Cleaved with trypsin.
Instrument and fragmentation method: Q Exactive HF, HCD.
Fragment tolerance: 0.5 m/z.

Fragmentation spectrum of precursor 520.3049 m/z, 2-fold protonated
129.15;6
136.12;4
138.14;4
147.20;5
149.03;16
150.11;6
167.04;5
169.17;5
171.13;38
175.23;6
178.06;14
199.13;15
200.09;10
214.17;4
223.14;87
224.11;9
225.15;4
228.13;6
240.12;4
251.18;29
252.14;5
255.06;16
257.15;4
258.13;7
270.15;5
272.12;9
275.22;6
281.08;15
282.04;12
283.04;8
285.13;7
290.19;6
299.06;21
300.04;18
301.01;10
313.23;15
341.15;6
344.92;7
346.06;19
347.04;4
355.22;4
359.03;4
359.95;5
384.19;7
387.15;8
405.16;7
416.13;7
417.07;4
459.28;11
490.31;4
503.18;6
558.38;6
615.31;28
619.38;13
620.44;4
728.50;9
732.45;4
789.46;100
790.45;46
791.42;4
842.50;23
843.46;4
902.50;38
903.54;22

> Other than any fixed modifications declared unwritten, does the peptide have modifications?
No.

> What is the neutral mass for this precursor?
Taking the proton mass 1.00728 off the m/z and then multiplying by 2 gives 1038.595 Da.

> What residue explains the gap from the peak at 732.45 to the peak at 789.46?
Difference 57.01, in line with glycine (G) (residue mass 57.02).

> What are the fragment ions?
y1 (175.23), y2 (272.12), y5 (619.38), y6 (732.45), y7 (789.46), y8 (902.50), b2 (251.18), b3-H2O (290.19), b5-H2O (490.31), a2 (223.14), y2-NH3 or b5^2 (255.06), y5 iso1 (620.44), y7 iso1 (790.45), y8 iso1 (903.54)

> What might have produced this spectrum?
HIGISFIPR 99%

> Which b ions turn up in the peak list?
b2.

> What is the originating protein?
Filamin-B (FLNB, O75369), residues 1961 to 1969.

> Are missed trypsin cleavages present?
Missed cleavages: none.

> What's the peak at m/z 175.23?
m/z 175.23: y1, the last residue (R), charge 1+.